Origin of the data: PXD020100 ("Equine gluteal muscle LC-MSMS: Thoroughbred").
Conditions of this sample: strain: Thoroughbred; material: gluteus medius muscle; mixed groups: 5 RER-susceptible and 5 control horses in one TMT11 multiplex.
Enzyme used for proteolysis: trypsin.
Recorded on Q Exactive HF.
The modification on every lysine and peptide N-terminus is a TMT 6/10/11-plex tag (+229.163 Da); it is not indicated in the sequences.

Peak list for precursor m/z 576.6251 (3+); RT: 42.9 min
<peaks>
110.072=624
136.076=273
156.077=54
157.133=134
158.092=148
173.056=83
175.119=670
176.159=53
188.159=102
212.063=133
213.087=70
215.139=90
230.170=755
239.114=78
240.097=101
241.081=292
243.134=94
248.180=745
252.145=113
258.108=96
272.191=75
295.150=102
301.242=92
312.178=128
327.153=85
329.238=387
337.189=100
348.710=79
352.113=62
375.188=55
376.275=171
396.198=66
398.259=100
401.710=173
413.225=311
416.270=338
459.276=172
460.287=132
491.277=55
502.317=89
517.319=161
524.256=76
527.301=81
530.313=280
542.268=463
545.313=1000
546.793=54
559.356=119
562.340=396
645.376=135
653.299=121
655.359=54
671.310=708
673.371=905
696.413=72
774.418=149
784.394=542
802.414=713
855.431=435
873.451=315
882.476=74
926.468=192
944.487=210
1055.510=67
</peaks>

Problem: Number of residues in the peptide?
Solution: 13 amino acid residues.

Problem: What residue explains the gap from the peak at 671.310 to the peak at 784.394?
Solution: With a residue mass of 113.084, leucine or isoleucine (L/I) matches the gap of 113.084.

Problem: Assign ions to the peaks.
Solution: 175.119 y1 +R, 312.178 y2 +H, 413.225 y3 +T, 542.268 y4 +E, 671.310 y5 +E, 784.394 y6 +L, 855.431 y7 +A, 926.468 y8 +A, 1055.510 y9 +E, 329.238 b1 +V, 416.270 b2 +S, 545.313 b3 +E, 673.371 b4 +Q, 802.414 b5 +E, 873.451 b6 +A, 944.487 b7 +A, 158.092 y1-17, 295.150 y2-17, 396.198 y3-17, 524.256 y4-18, 653.299 y5-18, 327.153 y5-18^2, 398.259 b2-18, 527.301 b3-18, 655.359 b4-18, 301.242 a1, 517.319 a3, 645.376 a4, 774.418 a5, 215.139 LE-28 internal, 239.114 TH internal, 240.097 EQ-18 internal, 243.134 LE internal, 258.108 EQ internal, 110.072 immonium H, 230.170 intact tag

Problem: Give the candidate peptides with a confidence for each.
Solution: VSEQEAALEETHR [almost certain, 99%]